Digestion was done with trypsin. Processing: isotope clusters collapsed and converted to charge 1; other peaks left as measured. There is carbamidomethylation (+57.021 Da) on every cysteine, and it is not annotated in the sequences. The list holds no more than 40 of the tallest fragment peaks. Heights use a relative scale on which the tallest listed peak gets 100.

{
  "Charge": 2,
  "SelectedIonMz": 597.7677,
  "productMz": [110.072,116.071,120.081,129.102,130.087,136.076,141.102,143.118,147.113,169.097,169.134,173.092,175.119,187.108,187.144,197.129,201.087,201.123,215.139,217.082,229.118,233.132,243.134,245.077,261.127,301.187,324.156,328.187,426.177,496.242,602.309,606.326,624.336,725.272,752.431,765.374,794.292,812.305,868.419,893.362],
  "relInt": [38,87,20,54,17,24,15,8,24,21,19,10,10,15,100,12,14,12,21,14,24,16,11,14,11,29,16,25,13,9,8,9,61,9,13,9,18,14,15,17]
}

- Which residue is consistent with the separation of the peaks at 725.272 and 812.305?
  The gap equals 87.033 and corresponds to serine (S), which has a residue mass of 87.032.

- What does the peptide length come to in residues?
  Residue count: 11.

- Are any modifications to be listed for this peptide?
  None.

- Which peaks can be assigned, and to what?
  116.07 y1 +P | 187.11 y2 +A | 245.08 b2 +DE | 725.27 b6 | 812.31 b7 +S | 169.10 y2-H2O | 794.29 b7-H2O | 893.36 b8-H2O | 217.08 a2 | 110.07 Imm-H

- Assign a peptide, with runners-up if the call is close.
  DEVDEHSVPAP (secure)

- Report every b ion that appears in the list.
  b2, b6 and b7.

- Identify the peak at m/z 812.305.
  m/z: 812.305 | Ion: b7 | Description: the first 7 residues (DEVDEHS), charge 1+